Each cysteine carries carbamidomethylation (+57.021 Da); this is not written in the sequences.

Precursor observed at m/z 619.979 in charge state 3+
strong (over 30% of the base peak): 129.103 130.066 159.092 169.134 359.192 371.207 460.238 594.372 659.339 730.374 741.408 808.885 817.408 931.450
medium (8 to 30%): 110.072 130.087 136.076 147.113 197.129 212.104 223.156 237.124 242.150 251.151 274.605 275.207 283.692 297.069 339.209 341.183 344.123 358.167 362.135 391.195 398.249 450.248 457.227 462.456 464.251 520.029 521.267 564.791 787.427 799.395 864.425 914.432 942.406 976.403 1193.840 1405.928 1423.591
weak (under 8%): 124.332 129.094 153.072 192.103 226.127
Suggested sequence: LQRPVM(ox)WNSAAQTPDK, 90%
Matched intensity: 72%
Measured neutral mass: 1856.915 Da
Order not fixed by the main ion series: L1-Q2, P4-V5, A11-Q12, P14-D15
What each peak is:
- 129.103: y1-H2O
- 130.087: y1-NH3
- 147.113: y1
- 159.092: W immonium
- 169.134: int PV-CO
- 197.129: int PV
- 242.150: b2
- 341.183: y3-H2O
- 359.192: y3
- 371.207: b6++
- 398.249: b3
- 457.227: y9-H2O++
- 460.238: y4
- 464.251: b7++
- 521.267: b8++
- 564.791: b9++
- 594.372: b5
- 659.339: y6
- 730.374: y7
- 741.408: b6
- 799.395: y8-H2O
- 808.885: y14++
- 817.408: y8
- 864.425: y15-NH3++
- 914.432: y9-NH3
- 931.450: y9

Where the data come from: Material from Homo sapiens was analysed. The experiment used HCD for fragmentation.